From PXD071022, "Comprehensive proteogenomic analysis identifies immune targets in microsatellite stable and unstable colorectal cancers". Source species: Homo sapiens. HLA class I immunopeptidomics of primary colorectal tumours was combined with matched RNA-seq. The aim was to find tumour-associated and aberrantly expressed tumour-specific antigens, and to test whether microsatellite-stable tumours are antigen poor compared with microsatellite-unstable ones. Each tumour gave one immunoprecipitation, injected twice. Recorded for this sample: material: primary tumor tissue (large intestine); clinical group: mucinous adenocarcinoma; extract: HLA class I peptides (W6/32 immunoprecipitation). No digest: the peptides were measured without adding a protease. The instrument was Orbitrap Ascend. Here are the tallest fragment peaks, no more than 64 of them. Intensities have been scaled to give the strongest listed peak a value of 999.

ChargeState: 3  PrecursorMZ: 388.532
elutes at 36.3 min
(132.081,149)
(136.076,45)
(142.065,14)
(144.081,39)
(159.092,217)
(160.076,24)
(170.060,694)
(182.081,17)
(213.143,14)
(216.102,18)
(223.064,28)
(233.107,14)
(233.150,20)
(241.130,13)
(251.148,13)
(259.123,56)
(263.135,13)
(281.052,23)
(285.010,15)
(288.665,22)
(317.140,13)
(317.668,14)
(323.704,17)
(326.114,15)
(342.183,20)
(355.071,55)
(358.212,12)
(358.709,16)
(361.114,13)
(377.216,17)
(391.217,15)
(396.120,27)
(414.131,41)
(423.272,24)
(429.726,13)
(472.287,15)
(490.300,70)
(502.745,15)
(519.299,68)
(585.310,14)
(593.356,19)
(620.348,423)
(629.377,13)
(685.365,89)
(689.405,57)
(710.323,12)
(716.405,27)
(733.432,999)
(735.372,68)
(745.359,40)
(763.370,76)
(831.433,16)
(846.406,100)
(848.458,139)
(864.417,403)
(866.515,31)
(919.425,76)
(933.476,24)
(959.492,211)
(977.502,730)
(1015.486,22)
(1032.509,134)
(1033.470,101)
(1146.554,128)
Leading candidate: WEDSRTRTI
Chance of being right: 0.99
Monoisotopic mass: 1162.5731 Da | Source protein: 3 beta-hydroxysteroid dehydrogenase type 7 (HSD3B7, Q9H2F3) | Protein positions: 350-358 | Taxon: Homo sapiens | Stretches of unproven order: T6-R7, T8-I9
Peak identities:
159.092,immonium W
233.150,y2
323.704,y5++
358.212,y6-H2O++
358.709,y6-NH3++
472.287,y4-H2O
490.300,y4
629.377,y5-NH3
716.405,y6-NH3
733.432,y6
831.433,y7-NH3
848.458,y7
959.492,y8-H2O
977.502,y8